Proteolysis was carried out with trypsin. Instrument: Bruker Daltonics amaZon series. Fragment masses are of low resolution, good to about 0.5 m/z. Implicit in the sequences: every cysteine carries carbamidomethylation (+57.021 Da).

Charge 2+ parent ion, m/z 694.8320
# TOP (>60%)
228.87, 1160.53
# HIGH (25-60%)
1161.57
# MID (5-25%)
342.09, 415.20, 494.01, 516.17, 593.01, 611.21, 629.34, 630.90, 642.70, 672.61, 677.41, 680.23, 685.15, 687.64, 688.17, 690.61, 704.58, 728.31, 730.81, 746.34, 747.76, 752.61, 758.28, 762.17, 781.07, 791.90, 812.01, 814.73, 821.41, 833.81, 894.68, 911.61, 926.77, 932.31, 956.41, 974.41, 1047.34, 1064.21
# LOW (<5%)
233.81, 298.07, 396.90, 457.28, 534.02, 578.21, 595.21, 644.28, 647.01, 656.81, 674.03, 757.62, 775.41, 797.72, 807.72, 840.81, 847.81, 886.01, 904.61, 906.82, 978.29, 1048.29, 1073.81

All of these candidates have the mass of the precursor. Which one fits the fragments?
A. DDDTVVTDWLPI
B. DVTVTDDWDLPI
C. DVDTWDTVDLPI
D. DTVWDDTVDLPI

Best fit: B
b and y ions that find a matching peak: 5 for A, 13 for B, 7 for C and 8 for D.

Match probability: 99%
Assigned peaks: 228.87: y2, 342.09: y3, 457.28: y4, 758.28: y6, 974.41: y8, 415.20: b4, 516.17: b5, 746.34: b7, 932.31: b8, 1047.34: b9, 1160.53: b10, 956.41: y8-18, 298.07: b3-18, 728.31: b7-18, 1048.29: b9 isotope, 1161.57: b10 isotope